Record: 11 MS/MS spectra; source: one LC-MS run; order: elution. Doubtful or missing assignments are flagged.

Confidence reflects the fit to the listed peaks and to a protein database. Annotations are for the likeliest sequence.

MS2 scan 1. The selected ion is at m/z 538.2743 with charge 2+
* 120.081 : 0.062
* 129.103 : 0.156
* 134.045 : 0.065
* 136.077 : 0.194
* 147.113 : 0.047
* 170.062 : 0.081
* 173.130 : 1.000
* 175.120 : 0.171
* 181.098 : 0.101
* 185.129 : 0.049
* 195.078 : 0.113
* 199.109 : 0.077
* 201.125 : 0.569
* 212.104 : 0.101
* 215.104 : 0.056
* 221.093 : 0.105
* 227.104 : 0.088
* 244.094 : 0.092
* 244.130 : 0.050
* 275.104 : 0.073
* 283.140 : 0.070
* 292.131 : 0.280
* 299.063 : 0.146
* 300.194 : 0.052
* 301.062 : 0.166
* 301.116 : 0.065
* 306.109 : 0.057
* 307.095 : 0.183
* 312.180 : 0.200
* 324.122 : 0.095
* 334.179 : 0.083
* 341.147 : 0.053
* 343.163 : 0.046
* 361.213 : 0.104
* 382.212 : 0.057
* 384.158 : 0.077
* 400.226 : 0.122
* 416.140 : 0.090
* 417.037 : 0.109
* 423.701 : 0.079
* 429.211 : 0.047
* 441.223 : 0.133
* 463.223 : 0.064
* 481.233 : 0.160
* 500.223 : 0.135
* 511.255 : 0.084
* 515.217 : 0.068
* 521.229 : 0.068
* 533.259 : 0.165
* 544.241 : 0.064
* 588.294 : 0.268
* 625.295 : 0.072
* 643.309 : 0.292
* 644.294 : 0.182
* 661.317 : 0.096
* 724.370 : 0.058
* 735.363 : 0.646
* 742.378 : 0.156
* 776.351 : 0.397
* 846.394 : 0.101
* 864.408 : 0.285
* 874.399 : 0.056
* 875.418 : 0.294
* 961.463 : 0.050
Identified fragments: {"y1 +D": 134.045, "y3 +KV": 361.213, "y5 +GD": 533.259, "y6 +Q": 661.317, "y7 +D": 776.351, "y8 +V": 875.418, "b2 +SL": 201.125, "b3 +V": 300.194, "y2-H2O": 215.104, "y6-H2O": 643.309, "y6-NH3": 644.294, "y8-H2O++": 429.211, "a2": 173.130, "int DQG": 301.116, "int VDQ": 343.163}
Potential peptides:
1. SLVDQGDKVD | 0.99
Share of listed intensity explained: 37%

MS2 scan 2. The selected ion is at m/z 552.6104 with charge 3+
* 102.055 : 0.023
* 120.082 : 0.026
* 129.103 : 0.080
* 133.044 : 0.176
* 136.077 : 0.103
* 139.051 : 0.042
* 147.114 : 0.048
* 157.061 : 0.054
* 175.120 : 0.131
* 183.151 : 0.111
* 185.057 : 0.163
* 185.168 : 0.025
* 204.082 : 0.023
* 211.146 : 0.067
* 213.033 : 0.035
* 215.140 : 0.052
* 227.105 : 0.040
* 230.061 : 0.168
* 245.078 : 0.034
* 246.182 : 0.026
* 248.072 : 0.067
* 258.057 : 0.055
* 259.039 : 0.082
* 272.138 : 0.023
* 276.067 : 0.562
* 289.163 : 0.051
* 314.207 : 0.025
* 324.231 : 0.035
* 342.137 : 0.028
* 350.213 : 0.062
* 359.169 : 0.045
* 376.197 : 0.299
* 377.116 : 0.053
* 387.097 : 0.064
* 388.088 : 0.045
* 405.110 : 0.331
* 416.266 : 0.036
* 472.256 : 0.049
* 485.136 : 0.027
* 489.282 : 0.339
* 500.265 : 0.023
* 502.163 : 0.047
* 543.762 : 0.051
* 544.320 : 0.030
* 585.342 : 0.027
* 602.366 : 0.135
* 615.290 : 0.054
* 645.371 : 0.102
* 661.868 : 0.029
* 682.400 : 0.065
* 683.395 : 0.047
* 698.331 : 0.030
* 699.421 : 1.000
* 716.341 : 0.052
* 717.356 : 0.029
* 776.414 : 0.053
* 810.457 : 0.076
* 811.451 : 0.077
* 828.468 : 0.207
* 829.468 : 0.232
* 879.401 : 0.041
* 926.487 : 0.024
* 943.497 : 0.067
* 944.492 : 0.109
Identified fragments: {"y1 +R": 175.120, "y3 +LQ": 416.266, "y4 +Q": 544.320, "y5 +T": 645.371, "y6 +M": 776.414, "b4": 500.265, "b5 +D": 615.290, "b6 +T": 716.341, "b7 +Y": 879.401, "b6-H2O": 698.331, "immonium Y": 136.077}
Potential peptides:
1. SRQQDTYMTQLQR as its M+1 isotope | 0.90
Share of listed intensity explained: 10%

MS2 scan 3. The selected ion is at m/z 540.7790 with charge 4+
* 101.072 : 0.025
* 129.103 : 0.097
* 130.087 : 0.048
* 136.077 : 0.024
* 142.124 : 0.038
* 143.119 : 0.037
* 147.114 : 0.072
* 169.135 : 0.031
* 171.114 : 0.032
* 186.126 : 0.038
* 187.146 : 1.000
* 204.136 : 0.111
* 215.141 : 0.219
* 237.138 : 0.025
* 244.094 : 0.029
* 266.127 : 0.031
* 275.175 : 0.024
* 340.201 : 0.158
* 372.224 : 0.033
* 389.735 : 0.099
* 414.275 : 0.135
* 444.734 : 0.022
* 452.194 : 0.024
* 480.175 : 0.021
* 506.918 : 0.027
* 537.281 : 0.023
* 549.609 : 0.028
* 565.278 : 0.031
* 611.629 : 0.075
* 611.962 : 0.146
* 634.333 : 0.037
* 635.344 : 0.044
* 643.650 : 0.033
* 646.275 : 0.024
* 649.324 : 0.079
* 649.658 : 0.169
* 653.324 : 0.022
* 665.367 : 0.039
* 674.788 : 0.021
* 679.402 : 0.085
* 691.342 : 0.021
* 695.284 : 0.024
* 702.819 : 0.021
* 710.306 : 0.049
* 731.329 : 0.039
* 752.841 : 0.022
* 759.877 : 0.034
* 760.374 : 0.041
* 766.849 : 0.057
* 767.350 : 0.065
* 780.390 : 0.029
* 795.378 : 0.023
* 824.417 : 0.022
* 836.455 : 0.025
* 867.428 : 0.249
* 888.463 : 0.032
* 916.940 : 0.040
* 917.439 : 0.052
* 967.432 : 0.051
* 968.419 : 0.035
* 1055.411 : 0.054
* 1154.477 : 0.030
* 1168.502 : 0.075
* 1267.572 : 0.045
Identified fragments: {"y1 +K": 147.114, "y2 +G": 204.136, "y4 +PL": 414.275, "y7 +HGA": 679.402, "y7++": 340.201, "y8++ +V": 389.735, "y14++": 691.342, "y15++ +H": 759.877, "y15+++": 506.918, "y17+++ +GA": 549.609, "y19++ +GE": 916.940, "y19+++": 611.629, "y20+++ +I": 649.324, "b2 +TI": 215.141, "y1-H2O": 129.103, "y1-NH3": 130.087, "y2-H2O": 186.126, "a2": 187.146, "int IG-CO": 143.119, "int IG": 171.114, "int VH": 237.138, "int NQ[Deamidated]": 244.094, "int GAH": 266.127, "int AHNQ[Deamidated]": 452.194, "y19+++ M+1": 611.962, "y20+++ M+1": 649.658, "y15++ M+1": 760.374, "y19++ M+1": 917.439}
Potential peptides:
1. TIIGEGAHNQ[Deamidated]GTSDVHGAPLGK | 0.65
2. TIIGEGAHN[Deamidated]QGTSDVHGAPLGK | 0.30
These differ only in where the modification sits.

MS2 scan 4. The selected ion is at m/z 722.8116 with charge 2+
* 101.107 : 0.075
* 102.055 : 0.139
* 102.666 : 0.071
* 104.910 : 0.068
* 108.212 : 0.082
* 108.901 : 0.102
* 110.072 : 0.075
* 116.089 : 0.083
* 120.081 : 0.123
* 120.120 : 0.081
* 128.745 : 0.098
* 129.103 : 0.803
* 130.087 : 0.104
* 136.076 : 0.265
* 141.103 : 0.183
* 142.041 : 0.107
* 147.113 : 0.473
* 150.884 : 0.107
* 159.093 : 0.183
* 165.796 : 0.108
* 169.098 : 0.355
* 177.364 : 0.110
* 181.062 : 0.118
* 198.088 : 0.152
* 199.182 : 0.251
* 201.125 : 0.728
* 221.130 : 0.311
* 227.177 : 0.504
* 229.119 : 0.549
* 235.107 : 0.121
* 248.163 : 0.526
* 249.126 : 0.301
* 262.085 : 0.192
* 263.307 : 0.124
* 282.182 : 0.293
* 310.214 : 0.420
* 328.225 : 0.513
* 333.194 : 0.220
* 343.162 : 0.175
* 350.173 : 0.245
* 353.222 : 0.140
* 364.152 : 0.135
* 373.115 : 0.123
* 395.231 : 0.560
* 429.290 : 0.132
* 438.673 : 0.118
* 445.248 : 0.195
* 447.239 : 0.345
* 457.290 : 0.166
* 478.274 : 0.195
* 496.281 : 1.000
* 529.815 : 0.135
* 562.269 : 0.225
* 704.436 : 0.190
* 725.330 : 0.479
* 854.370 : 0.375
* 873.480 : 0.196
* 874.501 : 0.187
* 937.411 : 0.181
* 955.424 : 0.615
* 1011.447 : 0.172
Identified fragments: {"y1 +K": 147.113, "y2 +W": 333.194, "y3 +N": 447.239, "y4 +N[Deamidated]": 562.269, "y5 +Y": 725.330, "y6 +E": 854.370, "y7 +T": 955.424, "b2 +VE": 229.119, "b3 +N": 343.162, "y1-H2O": 129.103, "y1-NH3": 130.087, "y7-H2O": 937.411, "a2": 201.125, "immonium K": 101.107, "immonium E": 102.055, "immonium Y": 136.076, "immonium W": 159.093}
Potential peptides:
1. VENM[Oxidation]TEYN[Deamidated]NWK | 0.90
2. VENM[Oxidation]TEYNN[Deamidated]WK | 0.05
These differ only in where the modification sits.
Share of listed intensity explained: 39%

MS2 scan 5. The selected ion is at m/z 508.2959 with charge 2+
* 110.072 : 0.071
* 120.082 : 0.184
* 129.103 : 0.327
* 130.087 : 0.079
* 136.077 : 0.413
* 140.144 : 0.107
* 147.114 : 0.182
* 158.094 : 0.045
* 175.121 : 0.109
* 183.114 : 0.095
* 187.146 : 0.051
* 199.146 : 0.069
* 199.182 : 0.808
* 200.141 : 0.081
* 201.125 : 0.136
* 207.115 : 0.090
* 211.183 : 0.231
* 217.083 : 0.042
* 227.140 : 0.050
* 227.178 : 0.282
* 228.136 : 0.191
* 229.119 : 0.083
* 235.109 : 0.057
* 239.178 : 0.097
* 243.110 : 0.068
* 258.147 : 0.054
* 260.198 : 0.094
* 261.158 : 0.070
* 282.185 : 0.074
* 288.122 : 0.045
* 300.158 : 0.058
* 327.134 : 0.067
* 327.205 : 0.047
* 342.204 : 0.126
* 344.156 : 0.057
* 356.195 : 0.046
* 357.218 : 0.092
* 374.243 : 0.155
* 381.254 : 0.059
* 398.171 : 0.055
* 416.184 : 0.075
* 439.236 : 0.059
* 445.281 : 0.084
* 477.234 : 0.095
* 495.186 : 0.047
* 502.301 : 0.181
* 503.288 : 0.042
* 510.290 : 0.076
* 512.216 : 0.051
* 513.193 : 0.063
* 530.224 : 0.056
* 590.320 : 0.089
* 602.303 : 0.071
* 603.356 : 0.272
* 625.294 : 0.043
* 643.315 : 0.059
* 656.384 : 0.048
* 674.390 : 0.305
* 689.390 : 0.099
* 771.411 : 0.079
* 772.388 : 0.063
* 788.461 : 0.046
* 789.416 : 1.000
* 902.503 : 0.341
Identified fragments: {"y1 +K": 147.114, "y2 +N": 261.158, "y4 +SQ[Deamidated]": 477.234, "y5 +I": 590.320, "y6 +V": 689.390, "y7 +V": 788.461, "y8 +N": 902.503, "b2 +LN": 228.136, "b3 +V": 327.205, "y1-H2O": 129.103, "y1-NH3": 130.087, "a2": 200.141}
Potential peptides:
1. LNVVISQ[Deamidated]NK | 0.90
2. LNVVISQN[Deamidated]K | 0.05
These differ only in where the modification sits.
Share of listed intensity explained: 20%

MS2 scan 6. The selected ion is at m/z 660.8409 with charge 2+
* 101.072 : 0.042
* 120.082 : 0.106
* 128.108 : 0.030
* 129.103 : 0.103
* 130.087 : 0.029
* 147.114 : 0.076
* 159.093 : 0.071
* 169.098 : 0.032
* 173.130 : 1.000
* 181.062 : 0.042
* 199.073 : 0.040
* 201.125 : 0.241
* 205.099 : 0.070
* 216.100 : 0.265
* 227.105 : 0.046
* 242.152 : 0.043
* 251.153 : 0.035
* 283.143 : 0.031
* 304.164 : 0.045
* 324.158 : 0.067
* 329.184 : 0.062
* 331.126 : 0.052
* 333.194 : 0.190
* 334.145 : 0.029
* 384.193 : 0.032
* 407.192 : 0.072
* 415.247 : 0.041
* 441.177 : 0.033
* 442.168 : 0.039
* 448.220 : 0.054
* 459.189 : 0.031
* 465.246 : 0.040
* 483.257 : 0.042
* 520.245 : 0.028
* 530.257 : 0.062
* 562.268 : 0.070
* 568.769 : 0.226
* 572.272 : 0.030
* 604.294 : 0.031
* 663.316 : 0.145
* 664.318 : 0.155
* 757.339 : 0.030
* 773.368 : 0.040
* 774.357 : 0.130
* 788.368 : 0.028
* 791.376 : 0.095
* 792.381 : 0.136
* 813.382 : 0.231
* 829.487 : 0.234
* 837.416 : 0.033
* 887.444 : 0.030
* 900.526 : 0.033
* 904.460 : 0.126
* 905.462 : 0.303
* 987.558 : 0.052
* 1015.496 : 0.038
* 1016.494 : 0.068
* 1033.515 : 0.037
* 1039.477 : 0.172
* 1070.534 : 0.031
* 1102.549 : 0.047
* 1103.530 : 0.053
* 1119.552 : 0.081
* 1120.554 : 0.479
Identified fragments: {"y1 +K": 147.114, "y2 +W": 333.194, "y3 +D": 448.220, "y4 +N": 562.268, "y5 +T": 663.316, "y6 +Q": 791.376, "y7 +L": 904.460, "y9 +SQ": 1119.552, "b2 +TV": 201.125, "y1-H2O": 129.103, "y1-NH3": 130.087, "y6-H2O": 773.368, "y8-NH3": 1015.496, "a2": 173.130, "int SQL": 329.184, "int TND": 331.126, "int QTND": 459.189, "immonium Q": 101.072, "immonium W": 159.093, "y5 M+1": 664.318, "y6 M+1": 792.381, "y7 M+1": 905.462, "y8-NH3 M+1": 1016.494, "y9 M+1": 1120.554}
Potential peptides:
1. TVSQLQTNDWK as its M+1 isotope | 0.99
Share of listed intensity explained: 58%

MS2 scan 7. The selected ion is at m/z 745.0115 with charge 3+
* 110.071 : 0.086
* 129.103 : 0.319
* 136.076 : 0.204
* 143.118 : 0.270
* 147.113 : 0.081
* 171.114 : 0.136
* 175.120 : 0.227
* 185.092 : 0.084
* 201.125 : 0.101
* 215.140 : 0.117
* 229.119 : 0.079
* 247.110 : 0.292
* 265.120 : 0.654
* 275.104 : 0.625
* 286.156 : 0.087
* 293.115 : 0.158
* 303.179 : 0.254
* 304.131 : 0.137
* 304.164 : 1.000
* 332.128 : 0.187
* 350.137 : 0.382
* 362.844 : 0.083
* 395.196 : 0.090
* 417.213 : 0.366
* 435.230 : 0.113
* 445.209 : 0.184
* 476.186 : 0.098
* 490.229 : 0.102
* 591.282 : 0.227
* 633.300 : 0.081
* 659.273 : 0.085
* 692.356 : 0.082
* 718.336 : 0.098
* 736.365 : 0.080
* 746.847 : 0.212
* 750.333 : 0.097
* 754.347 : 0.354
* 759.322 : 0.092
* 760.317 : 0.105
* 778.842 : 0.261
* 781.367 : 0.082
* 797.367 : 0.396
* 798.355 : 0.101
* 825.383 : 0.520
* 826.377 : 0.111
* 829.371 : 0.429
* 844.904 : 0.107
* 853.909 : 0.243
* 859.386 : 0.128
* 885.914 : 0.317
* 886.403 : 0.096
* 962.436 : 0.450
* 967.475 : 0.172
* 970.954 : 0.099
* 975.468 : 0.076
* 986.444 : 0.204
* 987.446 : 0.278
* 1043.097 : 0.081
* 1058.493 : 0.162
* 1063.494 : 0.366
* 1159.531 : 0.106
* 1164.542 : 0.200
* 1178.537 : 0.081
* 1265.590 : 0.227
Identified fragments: {"y1 +R": 175.120, "y2 +Q[Deamidated]": 304.164, "y4 +AD": 490.229, "y5 +T": 591.282, "y6 +Y": 754.347, "y7 +A": 825.383, "y8 +H": 962.436, "y9 +T": 1063.494, "y10 +T": 1164.542, "y11 +T": 1265.590, "y11++": 633.300, "y13++ +SM[Oxidation]": 750.333, "y14++ +G": 778.842, "y15++ +T": 829.371, "y16++ +L": 885.914, "y18++ +GI": 970.954, "b2 +EY": 293.115, "b3 +G": 350.137, "y2-H2O": 286.156, "y13-CH4SO++": 718.336, "y14-CH4SO++": 746.847, "y15-CH4SO++": 797.367, "y16-CH4SO++": 853.909, "b2-H2O": 275.104, "b3-H2O": 332.128, "b4-H2O": 445.209, "a2": 265.120, "int GI-CO": 143.118, "int GI": 171.114, "int LT": 215.140, "immonium H": 110.071, "immonium Y": 136.076}
Potential peptides:
1. EYGILTGSM[Oxidation]TTTHAYTADQ[Deamidated]R | 0.98
Share of listed intensity explained: 68%

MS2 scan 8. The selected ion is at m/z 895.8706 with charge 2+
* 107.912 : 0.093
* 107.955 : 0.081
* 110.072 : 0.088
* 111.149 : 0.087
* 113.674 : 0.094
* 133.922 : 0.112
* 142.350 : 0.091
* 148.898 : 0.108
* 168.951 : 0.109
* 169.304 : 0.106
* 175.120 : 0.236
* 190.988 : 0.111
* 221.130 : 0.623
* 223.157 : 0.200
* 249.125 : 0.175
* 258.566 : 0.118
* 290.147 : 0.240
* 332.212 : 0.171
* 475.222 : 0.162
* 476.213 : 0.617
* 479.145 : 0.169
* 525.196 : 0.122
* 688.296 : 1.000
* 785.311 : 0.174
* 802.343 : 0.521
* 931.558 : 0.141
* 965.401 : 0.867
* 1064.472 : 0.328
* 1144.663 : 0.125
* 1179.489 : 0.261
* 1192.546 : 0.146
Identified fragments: {"y1 +R": 175.120, "y2 +D": 290.147, "y4 +GQ[Deamidated]": 476.213, "y6 +PD": 688.296, "y7 +N": 802.343, "y8 +Y": 965.401, "y9 +V": 1064.472, "y10 +D": 1179.489, "b2 +TF": 249.125, "y7-NH3": 785.311, "a2": 221.130, "int DTM[Oxidation]D": 479.145}
Potential peptides:
1. TFDTM[Oxidation]DVYNPDGQ[Deamidated]DR | 0.95
Share of listed intensity explained: 70%

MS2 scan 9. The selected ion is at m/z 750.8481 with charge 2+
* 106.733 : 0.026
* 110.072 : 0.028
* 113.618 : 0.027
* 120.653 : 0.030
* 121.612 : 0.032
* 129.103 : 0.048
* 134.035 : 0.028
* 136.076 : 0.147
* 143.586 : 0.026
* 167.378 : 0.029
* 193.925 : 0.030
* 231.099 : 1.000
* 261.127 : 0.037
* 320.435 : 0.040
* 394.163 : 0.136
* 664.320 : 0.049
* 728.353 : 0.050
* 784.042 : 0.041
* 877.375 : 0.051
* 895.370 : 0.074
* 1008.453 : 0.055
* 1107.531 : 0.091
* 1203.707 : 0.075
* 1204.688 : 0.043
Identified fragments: {"y2 +PD": 231.099, "y3 +Y": 394.163, "b7": 895.370, "b8 +L": 1008.453, "b9 +V": 1107.531, "b7-H2O": 877.375, "int YP": 261.127, "immonium Y": 136.076}
Potential peptides:
1. YDEKTEELVYPD | 0.80

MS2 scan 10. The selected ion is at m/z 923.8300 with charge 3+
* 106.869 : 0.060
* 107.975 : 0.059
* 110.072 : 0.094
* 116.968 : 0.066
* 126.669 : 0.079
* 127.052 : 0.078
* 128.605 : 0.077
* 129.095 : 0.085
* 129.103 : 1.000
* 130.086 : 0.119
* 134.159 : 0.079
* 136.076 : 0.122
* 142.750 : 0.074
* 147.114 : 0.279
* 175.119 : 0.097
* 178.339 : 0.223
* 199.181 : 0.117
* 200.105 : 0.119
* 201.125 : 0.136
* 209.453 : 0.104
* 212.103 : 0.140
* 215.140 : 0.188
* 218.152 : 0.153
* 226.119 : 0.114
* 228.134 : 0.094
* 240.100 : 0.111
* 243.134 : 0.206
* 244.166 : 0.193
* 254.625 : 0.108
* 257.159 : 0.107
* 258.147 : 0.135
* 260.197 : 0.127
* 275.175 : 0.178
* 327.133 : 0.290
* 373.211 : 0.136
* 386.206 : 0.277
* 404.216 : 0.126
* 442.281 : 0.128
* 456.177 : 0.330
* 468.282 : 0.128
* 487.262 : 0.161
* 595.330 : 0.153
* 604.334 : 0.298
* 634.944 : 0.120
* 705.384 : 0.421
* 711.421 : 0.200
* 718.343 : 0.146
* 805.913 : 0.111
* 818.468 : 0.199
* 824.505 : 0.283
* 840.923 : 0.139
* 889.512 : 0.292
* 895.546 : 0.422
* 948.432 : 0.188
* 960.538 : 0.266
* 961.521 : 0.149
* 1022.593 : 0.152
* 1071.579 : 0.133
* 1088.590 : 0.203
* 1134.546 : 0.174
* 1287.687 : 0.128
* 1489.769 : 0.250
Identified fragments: {"y1 +K": 147.114, "y2 +Q": 275.175, "y3 +E": 404.216, "y5 +SI": 604.334, "y6 +T": 705.384, "y7 +I": 818.468, "y8 +A": 889.512, "y9 +A": 960.538, "y10 +Q": 1088.590, "y12 +AQ": 1287.687, "b7": 711.421, "b8 +L": 824.505, "b9 +A": 895.546, "b16++": 840.923, "y1-H2O": 129.103, "y1-NH3": 130.086, "y2-NH3": 258.147, "y3-H2O": 386.206, "y10-NH3": 1071.579, "b2-NH3": 226.119, "b6-NH3": 595.330, "int PND": 327.133, "int AITS": 373.211, "int PNDE": 456.177}
Potential peptides:
1. KNNLAAVLAPNDEMAQQAAITSIEQK as its M+1 isotope | 0.90
Share of listed intensity explained: 56%

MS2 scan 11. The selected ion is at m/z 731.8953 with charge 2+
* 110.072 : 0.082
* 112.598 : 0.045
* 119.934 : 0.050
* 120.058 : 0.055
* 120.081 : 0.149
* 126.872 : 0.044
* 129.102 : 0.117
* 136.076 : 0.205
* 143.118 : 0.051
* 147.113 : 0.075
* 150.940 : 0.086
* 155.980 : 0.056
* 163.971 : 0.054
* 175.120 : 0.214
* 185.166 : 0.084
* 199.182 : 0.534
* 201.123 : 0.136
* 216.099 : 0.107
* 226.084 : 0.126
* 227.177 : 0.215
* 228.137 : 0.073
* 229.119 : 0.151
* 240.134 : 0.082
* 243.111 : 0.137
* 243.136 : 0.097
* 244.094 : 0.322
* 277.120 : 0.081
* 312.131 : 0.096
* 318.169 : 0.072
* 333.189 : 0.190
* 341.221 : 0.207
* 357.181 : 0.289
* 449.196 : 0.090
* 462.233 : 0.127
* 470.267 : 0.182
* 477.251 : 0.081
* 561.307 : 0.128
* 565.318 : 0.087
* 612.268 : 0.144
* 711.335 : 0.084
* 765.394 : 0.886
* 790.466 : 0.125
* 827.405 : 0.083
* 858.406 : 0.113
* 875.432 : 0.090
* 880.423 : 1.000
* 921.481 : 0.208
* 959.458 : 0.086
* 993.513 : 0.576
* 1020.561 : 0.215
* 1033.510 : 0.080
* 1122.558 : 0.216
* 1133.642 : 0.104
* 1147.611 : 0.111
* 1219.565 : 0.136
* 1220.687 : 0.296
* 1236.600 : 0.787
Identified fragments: {"y1 +R": 175.120, "y3 +GT": 333.189, "y4 +E": 462.233, "y5 +V": 561.307, "y7 +GF": 765.394, "y8 +N[Deamidated]": 880.423, "y9 +L": 993.513, "y10 +E": 1122.558, "y11 +N": 1236.600, "b2 +II": 227.177, "b3 +N": 341.221, "b4 +E": 470.267, "y11-NH3": 1219.565, "a2": 199.182, "int LN[Deamidated]-CO": 201.123, "int NE-CO": 216.099, "int NE-H2O": 226.084, "int IN": 228.137, "int LN[Deamidated]": 229.119, "int EL": 243.136, "int NE": 244.094, "int INE": 357.181, "immonium F": 120.081}
Potential peptides:
1. IINELN[Deamidated]GFVEGTR | 0.90
Share of listed intensity explained: 66%

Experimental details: The peptides result from digestion with trypsin. The peptide ions were fragmented by HCD; the mass spectrometer was Orbitrap Fusion Lumos.